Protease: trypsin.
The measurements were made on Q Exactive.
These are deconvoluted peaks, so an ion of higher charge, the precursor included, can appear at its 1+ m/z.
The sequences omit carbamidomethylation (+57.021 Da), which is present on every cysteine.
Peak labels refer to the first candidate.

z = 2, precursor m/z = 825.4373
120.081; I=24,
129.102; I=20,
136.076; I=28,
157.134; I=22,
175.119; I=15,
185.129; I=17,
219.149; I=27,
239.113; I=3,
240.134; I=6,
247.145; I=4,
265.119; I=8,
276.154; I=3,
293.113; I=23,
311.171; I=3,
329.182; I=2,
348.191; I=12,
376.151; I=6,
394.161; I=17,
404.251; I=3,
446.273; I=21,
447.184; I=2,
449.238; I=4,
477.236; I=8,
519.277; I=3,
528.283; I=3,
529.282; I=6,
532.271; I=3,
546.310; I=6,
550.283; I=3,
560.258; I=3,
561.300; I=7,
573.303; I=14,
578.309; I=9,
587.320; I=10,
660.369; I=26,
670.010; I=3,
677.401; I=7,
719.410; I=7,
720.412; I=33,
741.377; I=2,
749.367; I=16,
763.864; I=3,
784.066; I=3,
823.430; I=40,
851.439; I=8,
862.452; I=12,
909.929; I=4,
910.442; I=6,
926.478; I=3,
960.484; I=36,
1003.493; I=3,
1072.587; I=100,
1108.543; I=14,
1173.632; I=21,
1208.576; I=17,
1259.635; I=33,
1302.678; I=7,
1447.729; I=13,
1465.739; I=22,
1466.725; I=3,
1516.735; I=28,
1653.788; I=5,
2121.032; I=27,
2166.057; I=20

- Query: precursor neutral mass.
  With 1.00728 as the proton mass, (m/z − 1.00728) × 2 = 1648.860 Da.

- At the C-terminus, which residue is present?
  K, lysine.

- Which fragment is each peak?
  276.154 y2 +EK, 404.251 y3 +K, 519.277 y4 +D, 749.367 y6 +TE, 862.452 y7 +I, 1072.587 y9 +PI, 1173.632 y10 +T, 587.320 y10^2+, 1302.678 y11 +E, 1465.739 y12 +Y, 185.129 b2 +AI, 348.191 b3 +Y, 477.236 b4 +E, 129.102 y1-H2O, 528.283 y9-NH3^2+, 578.309 y10-H2O^2+, 1447.729 y12-H2O, 157.134 a2, 449.238 a4, 376.151 int(YET-H2O), 394.161 int(YET), 136.076 imm(Y)

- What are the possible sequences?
  1. AIYETPIITEDKEK | secure, 99%

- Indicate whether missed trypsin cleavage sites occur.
  1 altogether: after K12.

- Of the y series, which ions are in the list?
  y2, y3, y4, y6, y7, y9, y10, y11 and y12.

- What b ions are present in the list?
  b2, b3 and b4.

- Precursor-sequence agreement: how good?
  The theoretical value, m/z 825.4353, yields a relative error of +2.5 ppm.